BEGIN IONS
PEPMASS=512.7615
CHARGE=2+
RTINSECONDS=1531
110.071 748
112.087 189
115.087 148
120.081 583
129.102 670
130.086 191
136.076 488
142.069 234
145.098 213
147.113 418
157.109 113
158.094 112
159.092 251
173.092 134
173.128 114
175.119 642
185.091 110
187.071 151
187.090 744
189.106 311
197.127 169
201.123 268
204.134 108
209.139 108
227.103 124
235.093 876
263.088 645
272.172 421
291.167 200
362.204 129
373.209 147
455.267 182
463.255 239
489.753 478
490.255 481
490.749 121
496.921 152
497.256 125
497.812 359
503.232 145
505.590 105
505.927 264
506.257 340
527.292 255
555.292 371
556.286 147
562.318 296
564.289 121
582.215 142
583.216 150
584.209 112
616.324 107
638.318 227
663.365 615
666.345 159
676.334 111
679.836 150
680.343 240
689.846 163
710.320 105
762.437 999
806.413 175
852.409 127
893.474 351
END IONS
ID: MMVTVTASGK - 99%
Mods: none
Molecular formula: C42H77N11O14S2
Theoretical neutral mass: 1023.5093 Da
Mass error: -0.8 ppm
Backbone bonds with an ion: 9 of 9
Taxon: Mus musculus
Measured neutral mass: 1023.508 Da
Fragment ions: y8 = 762.44, a2 = 235.09, y1-H2O = 129.10, b2 = 263.09, y7 = 663.37, y1 = 147.11, y9 = 893.47, y6 = 562.32, y5 = 463.26, y3 = 291.17, y1-NH3 = 130.09, y8-NH3++ = 373.21, y4 = 362.20, y2 = 204.13

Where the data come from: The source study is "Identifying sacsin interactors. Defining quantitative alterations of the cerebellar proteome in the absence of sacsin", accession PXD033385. The study's record names Homo sapiens and Mus musculus. Experimental condition: strain: C57BL/6; material: cerebellum; genotype: Sacs knockout; extract: whole tissue lysate (8 M urea); method: Orbitrap Exploris 480. The enzyme used for digestion was trypsin. The technique used to fragment the peptides was HCD.